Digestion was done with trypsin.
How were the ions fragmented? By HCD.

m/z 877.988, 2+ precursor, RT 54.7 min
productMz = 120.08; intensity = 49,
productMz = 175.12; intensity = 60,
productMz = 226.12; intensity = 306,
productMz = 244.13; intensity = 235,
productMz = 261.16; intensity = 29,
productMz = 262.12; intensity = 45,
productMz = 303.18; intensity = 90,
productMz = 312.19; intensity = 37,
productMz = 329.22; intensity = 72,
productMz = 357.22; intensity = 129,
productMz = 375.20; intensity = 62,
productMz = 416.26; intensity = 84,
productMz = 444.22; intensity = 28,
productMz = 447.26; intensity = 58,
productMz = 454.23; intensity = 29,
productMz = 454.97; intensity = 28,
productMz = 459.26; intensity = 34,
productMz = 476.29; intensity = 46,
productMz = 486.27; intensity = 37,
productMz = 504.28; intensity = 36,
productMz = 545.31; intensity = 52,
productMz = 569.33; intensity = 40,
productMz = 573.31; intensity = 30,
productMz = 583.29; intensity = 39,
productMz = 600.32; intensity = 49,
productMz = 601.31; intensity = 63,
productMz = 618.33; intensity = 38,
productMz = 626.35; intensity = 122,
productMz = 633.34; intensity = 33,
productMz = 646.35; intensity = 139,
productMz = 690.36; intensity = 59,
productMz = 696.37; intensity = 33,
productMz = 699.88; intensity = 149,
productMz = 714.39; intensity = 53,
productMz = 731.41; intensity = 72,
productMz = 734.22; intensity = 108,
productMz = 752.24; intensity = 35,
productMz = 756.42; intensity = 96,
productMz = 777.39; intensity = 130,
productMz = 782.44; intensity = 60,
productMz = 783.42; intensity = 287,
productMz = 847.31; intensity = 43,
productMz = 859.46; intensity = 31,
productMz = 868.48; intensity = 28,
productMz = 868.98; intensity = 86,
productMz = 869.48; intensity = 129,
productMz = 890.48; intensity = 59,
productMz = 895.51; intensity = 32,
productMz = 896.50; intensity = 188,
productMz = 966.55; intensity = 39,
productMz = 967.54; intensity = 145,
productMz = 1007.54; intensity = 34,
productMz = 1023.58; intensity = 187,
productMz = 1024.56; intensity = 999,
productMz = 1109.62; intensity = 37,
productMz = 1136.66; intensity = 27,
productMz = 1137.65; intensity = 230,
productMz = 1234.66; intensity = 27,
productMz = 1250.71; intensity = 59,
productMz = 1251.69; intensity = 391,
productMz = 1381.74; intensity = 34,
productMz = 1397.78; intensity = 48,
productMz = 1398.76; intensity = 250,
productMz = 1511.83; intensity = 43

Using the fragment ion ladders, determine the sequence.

Taking the precursor at m/z 877.988 with its charge of 2+, we get a neutral mass of 1753.961 Da.

y series read C-terminus first; origin at water plus a proton (19.018):
y1 175.12: +156.10 = R
y(n) 303.18: +128.06 = maybe Q, or A + G; order not shown
y(n) 416.26: +113.08 = L/I
y(n) 545.31: +129.05 = perhaps E
y(n) 646.35: +101.04 = T
y(n) 783.42: +137.07 = H
y(n) 896.50: +113.08 = L/I
y(n) 967.54: +71.04 = A
y(n) 1024.56: +57.02 = G
y(n) 1137.65: +113.09 = L/I
y(n) 1251.69: +114.04 = N
y(n) 1398.76: +147.07 = F
y(n) 1511.83: +113.07 = L/I
Between the last y ion and the whole peptide (MH+): 243.14 = maybe D + K, or R + S; order not shown

The b series is read from the N-terminus and starts from a proton (1.007):
b(n) 244.13: +243.12 = maybe D + K, or R + S; order not shown
b(n) 357.22: +113.09 = L/I
b(n) 504.28: +147.06 = F
b(n) 618.33: +114.05 = N
b(n) 731.41: +113.08 = L/I
b(n) 1109.62: +378.21 = unidentified residues

Together the steps give [243.12]LFNLGALHT[129.05]L[128.06]R, with each open stretch written as its mass. Mass does not tell L from I, so L stands for either.

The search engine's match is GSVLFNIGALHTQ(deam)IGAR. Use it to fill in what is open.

The gap of 243.12 is GSV, calculated 243.122.
The gap of 129.05 is Q(deam), calculated 129.043.
The gap of 128.06 is GA, calculated 128.059.
Calculated mass 1753.948 Da; observed 1753.961 Da.

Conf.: confident
Peak annotations:
175.12 → y1
303.18 → y3
416.26 → y4
545.31 → y5
646.35 → y6
783.42 → y7
896.50 → y8
967.54 → y9
1024.56 → y10
1137.65 → y11
569.33 → y11++
1251.69 → y12
626.35 → y12++
1398.76 → y13
699.88 → y13++
1511.83 → y14
756.42 → y14++
244.13 → b3
357.22 → b4
504.28 → b5
618.33 → b6
731.41 → b7
1109.62 → b11
1007.54 → y10-NH3
1234.66 → y12-NH3
1381.74 → y13-NH3
226.12 → b3-H2O
486.27 → b5-H2O
600.32 → b6-H2O
601.31 → b6-NH3
714.39 → b7-NH3
329.22 → a4
476.29 → a5
868.98 → p-H2O++
869.48 → p-NH3++
261.16 → LF internal
262.12 → FN internal
375.20 → LFN internal
447.26 → SVLF internal
120.08 → immonium F